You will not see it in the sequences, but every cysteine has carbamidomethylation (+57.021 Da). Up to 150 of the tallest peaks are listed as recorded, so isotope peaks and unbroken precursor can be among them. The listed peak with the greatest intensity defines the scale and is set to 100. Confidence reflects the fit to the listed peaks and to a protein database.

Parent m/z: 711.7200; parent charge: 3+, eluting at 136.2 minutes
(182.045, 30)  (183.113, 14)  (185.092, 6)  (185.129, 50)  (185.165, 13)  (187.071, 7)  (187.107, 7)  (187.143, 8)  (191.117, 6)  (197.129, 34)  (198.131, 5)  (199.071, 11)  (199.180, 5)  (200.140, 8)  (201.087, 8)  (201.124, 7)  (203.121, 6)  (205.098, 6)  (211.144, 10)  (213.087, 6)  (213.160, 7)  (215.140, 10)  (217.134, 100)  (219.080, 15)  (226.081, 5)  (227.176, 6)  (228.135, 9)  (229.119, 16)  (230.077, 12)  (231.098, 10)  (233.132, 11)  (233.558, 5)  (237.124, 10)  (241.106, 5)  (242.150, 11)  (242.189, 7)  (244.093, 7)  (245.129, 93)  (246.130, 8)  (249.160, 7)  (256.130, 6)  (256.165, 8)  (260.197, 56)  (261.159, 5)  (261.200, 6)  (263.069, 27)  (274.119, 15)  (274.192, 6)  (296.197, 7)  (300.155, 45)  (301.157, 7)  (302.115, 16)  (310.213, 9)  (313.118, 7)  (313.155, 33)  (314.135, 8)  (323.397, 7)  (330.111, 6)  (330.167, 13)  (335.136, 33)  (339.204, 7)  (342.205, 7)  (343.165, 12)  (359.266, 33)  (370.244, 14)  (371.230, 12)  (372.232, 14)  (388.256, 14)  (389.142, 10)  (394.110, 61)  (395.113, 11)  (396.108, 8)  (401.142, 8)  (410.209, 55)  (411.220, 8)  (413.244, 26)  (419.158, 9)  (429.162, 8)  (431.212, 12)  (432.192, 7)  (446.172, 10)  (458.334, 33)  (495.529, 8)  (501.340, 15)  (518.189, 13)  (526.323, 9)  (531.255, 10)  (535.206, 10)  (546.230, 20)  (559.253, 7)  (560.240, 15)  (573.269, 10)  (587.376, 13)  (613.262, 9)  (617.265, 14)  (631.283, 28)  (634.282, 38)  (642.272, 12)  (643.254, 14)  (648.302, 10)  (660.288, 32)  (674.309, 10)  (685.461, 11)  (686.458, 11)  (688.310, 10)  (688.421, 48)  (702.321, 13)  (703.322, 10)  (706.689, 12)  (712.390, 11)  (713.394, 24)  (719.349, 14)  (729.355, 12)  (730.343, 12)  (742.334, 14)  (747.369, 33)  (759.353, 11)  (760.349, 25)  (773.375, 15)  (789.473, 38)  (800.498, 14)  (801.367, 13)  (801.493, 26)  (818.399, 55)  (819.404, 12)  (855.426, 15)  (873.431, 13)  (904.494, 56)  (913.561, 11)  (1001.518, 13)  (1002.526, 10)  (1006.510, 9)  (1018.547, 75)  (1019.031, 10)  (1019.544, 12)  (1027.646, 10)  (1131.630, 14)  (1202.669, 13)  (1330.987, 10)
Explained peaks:
260.20: y2
359.27: y3
458.33: y4
587.38: y5
688.42: y6
789.47: y7
904.49: y8
1018.55: y9
1131.63: y10
1202.67: y11
300.16: b3
634.28: b6
747.37: b7
818.40: b8
242.19: y2-H2O
1001.52: y9-NH3
617.27: b6-NH3
729.36: b7-H2O
730.34: b7-NH3
801.37: b8-NH3
256.17: int AIA
330.17: int TEV
335.14: int NGY
343.17: int LND
431.21: int TTEV
261.20: y2 iso1
301.16: b3 iso1
819.40: b8 iso1
1002.53: y9-NH3 iso1
1019.54: y9 iso1
Peptide candidates:
1. VAENGYIAIALNDTTEVVIK (0.99)
Modifications: none; Formula: C95H157N23O32; Theoretical neutral mass: 2132.1365 Da; Backbone bonds with an ion: 14 of 19; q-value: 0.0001; Measured neutral mass: 2132.138 Da; Stretches of unproven order: V1-E3, N4-Y6, I19-K20

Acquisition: Conditions of this sample: organism: Escherichia coli prey with Bdellovibrio bacteriovorus predator; strain: B. bacteriovorus HD100 Δbd0875 on E. coli S17-1; material: empty bdelloplasts enriched by Percoll gradient; genotype: predator deletion of bd0875 (MIDAS adhesin). Enzymatic digestion was performed using trypsin. The measurements used Q Exactive as the mass spectrometer and HCD for fragmentation.